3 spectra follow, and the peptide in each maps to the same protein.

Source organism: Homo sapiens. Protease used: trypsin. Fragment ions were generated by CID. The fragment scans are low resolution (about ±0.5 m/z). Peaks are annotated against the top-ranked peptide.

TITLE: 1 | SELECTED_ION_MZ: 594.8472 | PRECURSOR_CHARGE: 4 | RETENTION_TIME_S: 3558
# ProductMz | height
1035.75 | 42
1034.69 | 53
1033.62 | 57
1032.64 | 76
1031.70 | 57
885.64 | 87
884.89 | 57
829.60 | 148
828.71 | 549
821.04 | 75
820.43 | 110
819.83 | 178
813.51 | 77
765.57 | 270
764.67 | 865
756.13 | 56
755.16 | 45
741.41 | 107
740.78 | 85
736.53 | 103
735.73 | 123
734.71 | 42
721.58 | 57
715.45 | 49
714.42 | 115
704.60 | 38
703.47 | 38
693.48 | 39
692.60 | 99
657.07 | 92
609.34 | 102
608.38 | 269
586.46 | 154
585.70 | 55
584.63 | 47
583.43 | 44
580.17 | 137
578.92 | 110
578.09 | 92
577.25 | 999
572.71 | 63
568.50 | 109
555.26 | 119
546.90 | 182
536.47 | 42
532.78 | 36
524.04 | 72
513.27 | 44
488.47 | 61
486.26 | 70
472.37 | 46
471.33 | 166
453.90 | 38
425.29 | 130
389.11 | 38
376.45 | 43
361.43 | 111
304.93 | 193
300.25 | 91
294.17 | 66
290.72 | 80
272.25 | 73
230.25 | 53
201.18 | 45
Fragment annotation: 714.42 y6, 536.47 y7 2+ +K(tmt), 657.07 y9 2+ +LQ, 692.60 y10 2+ +A, 764.67 y12 2+ +GS, 828.71 y13 2+ +Q, 471.33 b2 +(tmt)-LQ, 608.38 b3 +H, 304.93 b3 2+, 721.58 b4 +L, 361.43 b4 2+, 425.29 b5 2+ +Q, 453.90 b6 2+ +G, 532.78 b8 2+ +SA, 555.26 b11 3+ +LQK(tmt), 703.47 b4-H2O, 472.37 b2 13C, 609.34 b3 13C, 715.45 y6 13C
Sequences that fit:
  (tmt)-LQHLQGSALQK(tmt)PFHASR 99%

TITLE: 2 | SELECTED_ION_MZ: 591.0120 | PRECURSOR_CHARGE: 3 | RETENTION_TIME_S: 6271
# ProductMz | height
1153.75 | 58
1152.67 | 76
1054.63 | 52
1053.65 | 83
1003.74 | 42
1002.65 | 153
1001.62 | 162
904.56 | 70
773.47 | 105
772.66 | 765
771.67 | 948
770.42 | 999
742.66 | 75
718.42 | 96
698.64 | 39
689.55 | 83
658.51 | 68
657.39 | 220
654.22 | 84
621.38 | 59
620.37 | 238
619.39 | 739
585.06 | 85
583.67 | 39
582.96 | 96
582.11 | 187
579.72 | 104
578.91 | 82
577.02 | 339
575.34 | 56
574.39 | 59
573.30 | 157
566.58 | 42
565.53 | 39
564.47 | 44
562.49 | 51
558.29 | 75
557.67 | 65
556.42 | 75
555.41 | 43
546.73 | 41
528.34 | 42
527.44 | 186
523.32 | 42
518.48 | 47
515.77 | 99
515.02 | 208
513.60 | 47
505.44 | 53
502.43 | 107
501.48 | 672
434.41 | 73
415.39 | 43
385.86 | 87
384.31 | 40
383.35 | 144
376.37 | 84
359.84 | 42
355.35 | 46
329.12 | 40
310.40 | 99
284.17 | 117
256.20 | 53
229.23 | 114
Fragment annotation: 619.39 y5, 310.40 y5 2+, 718.42 y6 +V, 359.84 y6 2+, 904.56 y7 +W, 1001.62 y8 +P, 501.48 y8 2+, 657.39 b4, 770.42 b5 +L, 385.86 b5 2+, 434.41 b6 2+ +P, 1053.65 b7 +W, 527.44 b7 2+, 1152.67 b8 +V, 577.02 b8 2+, 518.48 b7-H2O 2+, 620.37 y5 13C, 658.51 b4 13C, 1054.63 b7 13C, 1153.75 b8 13C
Sequences that fit:
  (tmt)-DQLALPWVPPHLR 99%

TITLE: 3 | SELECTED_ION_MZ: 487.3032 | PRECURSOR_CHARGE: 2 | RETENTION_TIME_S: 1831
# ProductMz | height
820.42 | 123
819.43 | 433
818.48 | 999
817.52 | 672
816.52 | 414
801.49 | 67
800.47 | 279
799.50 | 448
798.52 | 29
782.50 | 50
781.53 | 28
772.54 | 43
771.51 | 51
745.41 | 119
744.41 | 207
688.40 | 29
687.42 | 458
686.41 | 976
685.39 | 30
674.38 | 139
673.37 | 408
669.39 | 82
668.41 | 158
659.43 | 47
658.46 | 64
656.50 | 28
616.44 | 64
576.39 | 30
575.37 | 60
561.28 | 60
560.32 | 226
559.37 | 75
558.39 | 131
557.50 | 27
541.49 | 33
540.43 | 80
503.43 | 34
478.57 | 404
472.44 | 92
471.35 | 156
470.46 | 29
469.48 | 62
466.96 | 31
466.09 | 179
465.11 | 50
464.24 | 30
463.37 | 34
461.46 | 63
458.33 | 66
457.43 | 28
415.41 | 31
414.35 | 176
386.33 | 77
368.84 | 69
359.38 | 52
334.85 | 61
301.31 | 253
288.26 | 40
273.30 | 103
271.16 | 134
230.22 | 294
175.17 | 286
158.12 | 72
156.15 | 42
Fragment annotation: 175.17 y1 +R, 288.26 y2 +I, 503.43 y4 +SQ, 560.32 y5 +G, 673.37 y6 +I, 301.31 b1 +(tmt)-A, 414.35 b2 +I, 471.35 b3 +G, 558.39 b4 +S, 686.41 b5 +Q, 799.50 b6 +I, 158.12 y1-NH3, 271.16 y2-NH3, 656.50 y6-NH3, 540.43 b4-H2O, 668.41 b5-H2O, 781.53 b6-H2O, 782.50 b6-NH3, 273.30 a1, 386.33 a2, 658.46 a5, 771.51 a6, 478.57 prec-H2O 2+, 415.41 b2 13C, 541.49 b4-H2O 13C, 561.28 y5 13C, 674.38 y6 13C, 687.42 b5 13C, 800.47 b6 13C
Sequences that fit:
  (tmt)-AIGSQIR 99%

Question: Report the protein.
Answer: Coiled-coil domain-containing protein 22 (CCDC22, O60826).

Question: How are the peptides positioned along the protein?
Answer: AIGSQIR (129-135), DQLALPWVPPHLR (136-148), LQHLQGSALQKPFHASR (152-168).

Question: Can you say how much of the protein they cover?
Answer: 6% of the protein: 37 of 627 residues.